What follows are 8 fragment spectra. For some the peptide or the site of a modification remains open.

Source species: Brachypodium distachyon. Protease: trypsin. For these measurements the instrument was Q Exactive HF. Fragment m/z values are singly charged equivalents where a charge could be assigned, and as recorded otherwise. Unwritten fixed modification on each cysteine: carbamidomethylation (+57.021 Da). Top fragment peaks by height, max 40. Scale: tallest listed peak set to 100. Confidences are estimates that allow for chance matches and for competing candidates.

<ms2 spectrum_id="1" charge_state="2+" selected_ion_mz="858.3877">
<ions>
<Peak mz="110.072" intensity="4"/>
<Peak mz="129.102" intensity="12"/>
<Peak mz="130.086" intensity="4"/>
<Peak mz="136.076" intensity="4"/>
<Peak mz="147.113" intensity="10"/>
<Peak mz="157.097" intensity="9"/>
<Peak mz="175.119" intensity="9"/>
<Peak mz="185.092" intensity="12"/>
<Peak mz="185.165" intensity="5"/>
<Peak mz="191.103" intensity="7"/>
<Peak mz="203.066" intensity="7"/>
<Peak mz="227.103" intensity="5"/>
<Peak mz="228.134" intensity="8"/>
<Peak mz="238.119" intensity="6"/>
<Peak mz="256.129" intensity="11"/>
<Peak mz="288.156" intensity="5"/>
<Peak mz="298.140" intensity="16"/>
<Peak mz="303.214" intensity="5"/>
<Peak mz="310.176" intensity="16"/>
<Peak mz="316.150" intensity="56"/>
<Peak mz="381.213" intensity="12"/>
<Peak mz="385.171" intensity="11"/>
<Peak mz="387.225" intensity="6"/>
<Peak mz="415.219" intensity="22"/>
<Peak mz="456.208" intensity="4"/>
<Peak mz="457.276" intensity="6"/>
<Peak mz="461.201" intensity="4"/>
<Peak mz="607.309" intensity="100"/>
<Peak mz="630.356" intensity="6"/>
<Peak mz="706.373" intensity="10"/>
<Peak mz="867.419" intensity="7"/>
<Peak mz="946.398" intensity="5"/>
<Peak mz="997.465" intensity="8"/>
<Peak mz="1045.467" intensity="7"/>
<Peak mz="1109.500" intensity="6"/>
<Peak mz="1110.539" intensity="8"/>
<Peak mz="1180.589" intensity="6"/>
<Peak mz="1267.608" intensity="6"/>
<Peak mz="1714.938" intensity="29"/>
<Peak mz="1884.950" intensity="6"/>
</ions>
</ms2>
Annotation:
  147.113 y1 +K
  310.176 y2 +Y
  381.213 y3 +A
  607.309 y5 +PE
  706.373 y6 +V
  185.092 b2 +SP
  256.129 b3 +A
  385.171 b4 +E
  456.208 b5 +A
  129.102 y1-H2O
  130.086 y1-NH3
  1267.608 y11-CH4SO
  238.119 b3-H2O
  946.398 b9-CH4SO
  1045.467 b10-CH4SO
  157.097 a2
  228.134 a3
  227.103 int. PE
  298.140 int. PAE
  461.201 int. PEAY
  136.076 Y immonium
Putative peptide: SPAEAM(+15.99)M(+31.99)MLVPEAYK [long shot, 35%]; or SPAEAM(+15.99)MM(+31.99)LVPEAYK [long shot, 30%]; or SPAEAMM(+31.99)M(+15.99)LVPEAYK [long shot, 25%]
Observed mass: 1714.761 Da

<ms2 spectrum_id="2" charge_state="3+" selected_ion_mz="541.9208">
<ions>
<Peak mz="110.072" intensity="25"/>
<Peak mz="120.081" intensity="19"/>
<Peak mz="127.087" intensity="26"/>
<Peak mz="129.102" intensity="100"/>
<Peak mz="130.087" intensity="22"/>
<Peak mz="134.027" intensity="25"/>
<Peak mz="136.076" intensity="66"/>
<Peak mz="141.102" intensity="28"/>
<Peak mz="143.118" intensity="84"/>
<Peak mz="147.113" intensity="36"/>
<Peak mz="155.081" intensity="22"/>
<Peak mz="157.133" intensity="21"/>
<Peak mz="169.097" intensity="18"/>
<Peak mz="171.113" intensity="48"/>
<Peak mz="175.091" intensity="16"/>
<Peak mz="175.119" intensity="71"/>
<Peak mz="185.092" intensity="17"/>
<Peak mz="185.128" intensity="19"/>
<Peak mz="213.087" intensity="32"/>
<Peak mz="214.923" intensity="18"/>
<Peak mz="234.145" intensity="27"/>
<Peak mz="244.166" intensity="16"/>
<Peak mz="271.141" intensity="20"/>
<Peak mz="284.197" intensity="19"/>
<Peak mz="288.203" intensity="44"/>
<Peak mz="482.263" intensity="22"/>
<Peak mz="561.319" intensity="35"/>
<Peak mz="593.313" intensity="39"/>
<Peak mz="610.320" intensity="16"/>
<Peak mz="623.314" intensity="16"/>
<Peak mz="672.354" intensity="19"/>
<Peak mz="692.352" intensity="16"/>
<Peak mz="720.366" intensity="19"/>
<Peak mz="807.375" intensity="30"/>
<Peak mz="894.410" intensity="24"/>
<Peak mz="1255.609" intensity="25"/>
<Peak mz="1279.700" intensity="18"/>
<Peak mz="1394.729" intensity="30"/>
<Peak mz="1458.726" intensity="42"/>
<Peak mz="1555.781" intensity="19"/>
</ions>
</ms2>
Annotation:
  175.119 y1 +R
  692.352 y6
  807.375 y7 +N(+0.98)
  894.410 y8 +S
  171.113 b2 +GI
  284.197 b3 +L
  143.118 a2
Putative peptide: GILAMDESN(+0.98)ATCGKR [very likely, 90%]
PTMs: deamidation on N9
Mass error: +0.8 ppm
Bonds covered: 6 of 14
Observed mass: 1622.741 Da

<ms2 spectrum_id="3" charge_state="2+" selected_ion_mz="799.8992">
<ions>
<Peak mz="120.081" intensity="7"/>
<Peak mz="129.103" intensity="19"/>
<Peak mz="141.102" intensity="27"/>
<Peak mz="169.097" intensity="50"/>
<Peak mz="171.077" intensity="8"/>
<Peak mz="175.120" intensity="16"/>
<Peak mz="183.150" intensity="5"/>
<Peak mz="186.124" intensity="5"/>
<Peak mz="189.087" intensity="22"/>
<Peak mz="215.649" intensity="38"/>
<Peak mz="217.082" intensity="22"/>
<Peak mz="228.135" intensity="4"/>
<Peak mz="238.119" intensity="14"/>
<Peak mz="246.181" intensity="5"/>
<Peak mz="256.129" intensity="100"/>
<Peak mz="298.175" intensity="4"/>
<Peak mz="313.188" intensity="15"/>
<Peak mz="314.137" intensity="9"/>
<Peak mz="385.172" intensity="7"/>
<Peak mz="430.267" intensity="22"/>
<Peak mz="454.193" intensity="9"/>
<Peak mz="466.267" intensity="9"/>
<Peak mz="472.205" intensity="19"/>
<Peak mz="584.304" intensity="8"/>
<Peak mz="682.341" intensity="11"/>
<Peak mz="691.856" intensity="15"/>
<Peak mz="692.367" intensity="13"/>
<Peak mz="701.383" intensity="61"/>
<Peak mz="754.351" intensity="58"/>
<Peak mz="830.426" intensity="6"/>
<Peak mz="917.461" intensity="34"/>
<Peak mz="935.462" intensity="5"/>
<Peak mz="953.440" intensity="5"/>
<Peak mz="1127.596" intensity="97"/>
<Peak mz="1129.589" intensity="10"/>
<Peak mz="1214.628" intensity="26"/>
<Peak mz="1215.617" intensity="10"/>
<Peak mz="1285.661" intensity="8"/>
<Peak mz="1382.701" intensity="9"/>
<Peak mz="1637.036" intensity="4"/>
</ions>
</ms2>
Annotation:
  246.181 y2 +KV
  430.267 y4 +PS
  701.383 y7 +PSS
  830.426 y8 +E
  917.461 y9 +S
  1127.596 y11 +PI
  1214.628 y12 +S
  1285.661 y13 +A
  691.856 y14(2+) +P
  217.082 b2 +SE
  314.137 b3 +P
  385.172 b4 +A
  472.205 b5 +S
  682.341 b7 +PI
  454.193 b5-H2O
  189.087 a2
  141.102 int. PA-CO
  169.097 int. PA
  238.119 int. PAS-H2O
  256.129 int. PAS
  298.175 int. SPI
  313.188 int. PSK
  466.267 int. PASPI
  584.304 int. PSSPSK
Putative peptide: SEPASPISEPSSPSKV [near certain, 99%]
PTMs: none
Mass error: +0.2 ppm
Bonds covered: 9 of 15
Observed mass: 1597.784 Da

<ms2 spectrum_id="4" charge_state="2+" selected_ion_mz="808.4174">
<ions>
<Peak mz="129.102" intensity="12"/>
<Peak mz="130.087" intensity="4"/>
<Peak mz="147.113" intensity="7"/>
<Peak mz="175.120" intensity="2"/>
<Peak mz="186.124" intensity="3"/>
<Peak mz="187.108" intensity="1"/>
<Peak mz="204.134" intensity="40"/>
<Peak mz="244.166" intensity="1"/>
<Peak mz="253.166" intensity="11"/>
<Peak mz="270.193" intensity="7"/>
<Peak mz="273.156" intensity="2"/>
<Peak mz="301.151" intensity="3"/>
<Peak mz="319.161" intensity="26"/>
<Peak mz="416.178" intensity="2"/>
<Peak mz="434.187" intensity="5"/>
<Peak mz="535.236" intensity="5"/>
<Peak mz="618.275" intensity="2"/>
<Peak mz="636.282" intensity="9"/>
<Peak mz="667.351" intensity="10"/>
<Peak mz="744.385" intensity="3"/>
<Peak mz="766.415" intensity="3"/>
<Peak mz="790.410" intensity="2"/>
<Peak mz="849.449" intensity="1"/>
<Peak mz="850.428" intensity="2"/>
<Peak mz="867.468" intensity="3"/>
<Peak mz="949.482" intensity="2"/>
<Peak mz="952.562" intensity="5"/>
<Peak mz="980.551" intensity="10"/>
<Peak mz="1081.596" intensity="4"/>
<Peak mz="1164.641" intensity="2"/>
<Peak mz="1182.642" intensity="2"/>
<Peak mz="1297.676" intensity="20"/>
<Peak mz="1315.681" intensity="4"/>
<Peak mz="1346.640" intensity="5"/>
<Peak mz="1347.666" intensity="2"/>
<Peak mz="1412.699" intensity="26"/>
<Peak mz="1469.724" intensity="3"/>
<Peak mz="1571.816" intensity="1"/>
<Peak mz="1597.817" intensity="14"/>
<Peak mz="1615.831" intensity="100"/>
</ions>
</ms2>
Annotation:
  147.113 y1 +K
  204.134 y2 +G
  319.161 y3 +N(+0.98)
  434.187 y4 +D
  535.236 y5 +T
  636.282 y6 +T
  949.482 y9 +VTI
  1346.640 y13
  270.193 b2 +IR
  667.351 b6
  766.415 b7 +V
  867.468 b8 +T
  980.551 b9 +I
  1081.596 b10 +T
  1182.642 b11 +T
  1297.676 b12 +D
  1412.699 b13 +N(+0.98)
  1469.724 b14 +G
  129.102 y1-H2O
  130.087 y1-NH3
  186.124 y2-H2O
  187.108 y2-NH3
  301.151 y3-H2O
  416.178 y4-H2O
  618.275 y6-H2O
  253.166 b2-NH3
  849.449 b8-H2O
  1164.641 b11-H2O
  952.562 a9
  1615.831 prec
Putative peptide: IRPGQDVTITTDN(+0.98)GK [near certain, 99%]
PTMs: deamidation on N13
Mass error: -0.7 ppm
Bonds covered: 10 of 14
Observed mass: 1614.820 Da

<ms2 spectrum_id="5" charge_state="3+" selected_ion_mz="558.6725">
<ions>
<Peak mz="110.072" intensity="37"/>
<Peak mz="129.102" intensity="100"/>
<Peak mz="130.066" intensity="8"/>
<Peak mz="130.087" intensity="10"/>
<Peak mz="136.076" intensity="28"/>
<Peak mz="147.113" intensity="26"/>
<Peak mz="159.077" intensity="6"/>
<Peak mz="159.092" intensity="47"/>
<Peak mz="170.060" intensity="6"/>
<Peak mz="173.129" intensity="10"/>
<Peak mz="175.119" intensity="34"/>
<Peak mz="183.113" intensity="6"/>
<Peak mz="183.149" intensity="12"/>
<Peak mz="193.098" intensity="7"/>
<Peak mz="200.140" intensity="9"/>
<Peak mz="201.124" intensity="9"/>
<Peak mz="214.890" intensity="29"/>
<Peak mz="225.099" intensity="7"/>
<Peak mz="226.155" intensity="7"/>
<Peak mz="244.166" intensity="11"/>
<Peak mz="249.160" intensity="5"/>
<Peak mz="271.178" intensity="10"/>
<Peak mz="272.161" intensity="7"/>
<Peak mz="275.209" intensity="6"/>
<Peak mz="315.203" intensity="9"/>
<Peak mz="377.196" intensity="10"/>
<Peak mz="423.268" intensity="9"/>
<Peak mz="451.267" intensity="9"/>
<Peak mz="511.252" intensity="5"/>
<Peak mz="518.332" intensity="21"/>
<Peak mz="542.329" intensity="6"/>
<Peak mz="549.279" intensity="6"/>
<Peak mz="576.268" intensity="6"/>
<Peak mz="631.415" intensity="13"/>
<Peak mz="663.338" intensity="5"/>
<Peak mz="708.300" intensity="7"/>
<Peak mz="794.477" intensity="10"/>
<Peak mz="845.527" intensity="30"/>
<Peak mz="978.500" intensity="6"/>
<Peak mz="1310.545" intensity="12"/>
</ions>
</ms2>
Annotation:
  147.113 y1 +K
  275.209 y2 +K
  518.332 y5 +TAA
  631.415 y6 +I
  794.477 y7 +Y
  129.102 y1-H2O
  130.087 y1-NH3
  136.076 Y immonium
Putative peptide: LKKPDPSIYITAAKK with an M+1 precursor [very likely, 90%]
PTMs: none
Bonds covered: 5 of 14
Observed mass: 1672.996 Da (M+1 peak)

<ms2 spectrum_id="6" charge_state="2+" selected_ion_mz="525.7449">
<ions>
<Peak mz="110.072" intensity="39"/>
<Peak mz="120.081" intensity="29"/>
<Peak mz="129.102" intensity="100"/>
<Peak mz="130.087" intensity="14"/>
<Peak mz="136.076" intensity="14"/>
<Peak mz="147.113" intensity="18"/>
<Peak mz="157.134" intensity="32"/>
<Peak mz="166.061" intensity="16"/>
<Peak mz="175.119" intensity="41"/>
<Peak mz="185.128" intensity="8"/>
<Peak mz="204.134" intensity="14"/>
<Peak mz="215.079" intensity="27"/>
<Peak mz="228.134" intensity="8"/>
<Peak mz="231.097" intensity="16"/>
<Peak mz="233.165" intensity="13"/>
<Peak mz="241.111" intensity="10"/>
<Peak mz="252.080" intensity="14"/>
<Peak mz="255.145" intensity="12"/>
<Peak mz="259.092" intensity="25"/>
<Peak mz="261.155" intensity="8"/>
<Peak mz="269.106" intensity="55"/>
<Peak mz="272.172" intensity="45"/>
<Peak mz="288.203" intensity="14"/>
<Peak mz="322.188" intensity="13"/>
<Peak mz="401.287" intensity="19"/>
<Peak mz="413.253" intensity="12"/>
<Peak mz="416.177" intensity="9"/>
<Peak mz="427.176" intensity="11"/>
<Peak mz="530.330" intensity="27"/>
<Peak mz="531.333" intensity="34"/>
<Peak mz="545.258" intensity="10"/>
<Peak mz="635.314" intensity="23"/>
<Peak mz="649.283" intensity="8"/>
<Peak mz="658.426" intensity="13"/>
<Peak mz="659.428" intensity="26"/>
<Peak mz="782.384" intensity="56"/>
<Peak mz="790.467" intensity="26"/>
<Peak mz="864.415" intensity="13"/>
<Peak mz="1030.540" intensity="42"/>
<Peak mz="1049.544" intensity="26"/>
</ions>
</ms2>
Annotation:
  175.119 y1 +R
  272.172 y2 +P
  635.314 y5 +YAE
  782.384 y6 +F
  269.106 b2 +MH
  416.177 b3 +F
  255.145 y2-NH3
  241.111 a2
  110.072 H immonium
  120.081 F immonium
  136.076 Y immonium
Putative peptide: MHFYAEPR [very likely, 95%]
PTMs: none
Mass error: -0.0 ppm
Bonds covered: 4 of 7
Observed mass: 1049.475 Da

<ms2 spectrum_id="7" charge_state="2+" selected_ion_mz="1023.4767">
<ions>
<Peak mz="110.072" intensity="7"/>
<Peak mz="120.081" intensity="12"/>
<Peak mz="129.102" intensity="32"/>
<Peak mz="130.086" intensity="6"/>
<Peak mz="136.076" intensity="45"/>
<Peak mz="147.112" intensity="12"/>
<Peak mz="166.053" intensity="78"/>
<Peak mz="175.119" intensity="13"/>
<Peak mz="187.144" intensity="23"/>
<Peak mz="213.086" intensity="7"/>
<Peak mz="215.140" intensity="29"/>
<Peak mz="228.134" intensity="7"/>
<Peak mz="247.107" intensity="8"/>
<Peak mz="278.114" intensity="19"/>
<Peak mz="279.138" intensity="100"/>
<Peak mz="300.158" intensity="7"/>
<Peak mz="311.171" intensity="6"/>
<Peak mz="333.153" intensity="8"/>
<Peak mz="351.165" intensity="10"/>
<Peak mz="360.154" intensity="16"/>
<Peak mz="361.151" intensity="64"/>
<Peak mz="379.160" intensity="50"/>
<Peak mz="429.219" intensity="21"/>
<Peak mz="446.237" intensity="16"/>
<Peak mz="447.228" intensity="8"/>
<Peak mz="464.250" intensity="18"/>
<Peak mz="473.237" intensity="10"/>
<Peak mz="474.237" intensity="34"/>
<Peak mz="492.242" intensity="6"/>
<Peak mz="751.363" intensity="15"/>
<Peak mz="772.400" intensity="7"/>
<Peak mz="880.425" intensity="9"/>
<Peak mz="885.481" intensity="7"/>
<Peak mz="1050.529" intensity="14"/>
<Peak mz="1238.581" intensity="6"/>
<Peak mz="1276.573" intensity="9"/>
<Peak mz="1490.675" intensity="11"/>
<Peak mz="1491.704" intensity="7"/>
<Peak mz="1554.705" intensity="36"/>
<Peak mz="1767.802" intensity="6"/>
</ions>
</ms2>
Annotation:
  166.053 y1 +M(+15.99)
  279.138 y2 +I
  751.363 y6
  1050.529 y9 +GNK
  1554.705 y14
  278.114 b3 +GGY
  379.160 b4 +T
  492.242 b5 +I
  1767.802 b17
  215.140 y2-CH4SO
  361.151 b4-H2O
  474.237 b5-H2O
  351.165 a4
  464.250 a5
  213.086 int. PD
  360.154 int. PDF
  473.237 int. PDFI
  120.081 F immonium
  136.076 Y immonium
Putative peptide: GGYTISDNSTGNKPDFIIM(+15.99) [very likely, 90%]
PTMs: oxidation on M19
Mass error: -1.1 ppm
Bonds covered: 7 of 18
Observed mass: 2044.939 Da

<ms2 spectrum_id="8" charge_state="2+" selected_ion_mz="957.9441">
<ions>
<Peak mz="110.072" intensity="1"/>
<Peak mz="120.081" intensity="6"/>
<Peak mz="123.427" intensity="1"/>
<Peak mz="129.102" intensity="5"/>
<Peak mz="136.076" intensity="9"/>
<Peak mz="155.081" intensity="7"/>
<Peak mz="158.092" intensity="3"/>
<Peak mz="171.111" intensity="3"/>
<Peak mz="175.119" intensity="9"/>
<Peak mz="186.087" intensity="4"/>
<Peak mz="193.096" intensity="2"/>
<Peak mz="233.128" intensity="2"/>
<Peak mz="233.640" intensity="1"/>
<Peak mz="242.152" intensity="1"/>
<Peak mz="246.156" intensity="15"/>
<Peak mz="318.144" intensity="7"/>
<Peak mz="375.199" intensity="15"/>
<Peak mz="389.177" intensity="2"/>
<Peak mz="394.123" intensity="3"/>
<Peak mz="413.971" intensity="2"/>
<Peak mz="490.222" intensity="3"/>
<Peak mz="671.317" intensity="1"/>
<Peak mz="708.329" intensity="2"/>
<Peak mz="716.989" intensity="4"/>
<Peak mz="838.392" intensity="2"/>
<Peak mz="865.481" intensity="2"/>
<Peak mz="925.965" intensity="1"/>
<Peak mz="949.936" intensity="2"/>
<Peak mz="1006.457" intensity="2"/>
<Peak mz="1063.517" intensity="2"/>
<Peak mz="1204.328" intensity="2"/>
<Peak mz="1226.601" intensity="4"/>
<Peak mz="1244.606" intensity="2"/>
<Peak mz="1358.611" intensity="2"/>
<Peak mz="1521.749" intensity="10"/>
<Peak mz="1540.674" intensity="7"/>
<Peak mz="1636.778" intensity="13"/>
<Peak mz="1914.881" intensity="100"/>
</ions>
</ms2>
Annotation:
  175.119 y1 +R
  246.156 y2 +A
  375.199 y3 +E
  490.222 y4 +D
  1521.749 y13
  1636.778 y14 +D
  394.123 b3 +YDD
  1540.674 b13
  158.092 y1-NH3
  1914.881 prec
  120.081 F immonium
  136.076 Y immonium
Putative peptide: YDDLTTGFRNLEDEAR [very likely, 90%]
PTMs: none
Mass error: -1.0 ppm
Bonds covered: 6 of 15
Observed mass: 1913.874 Da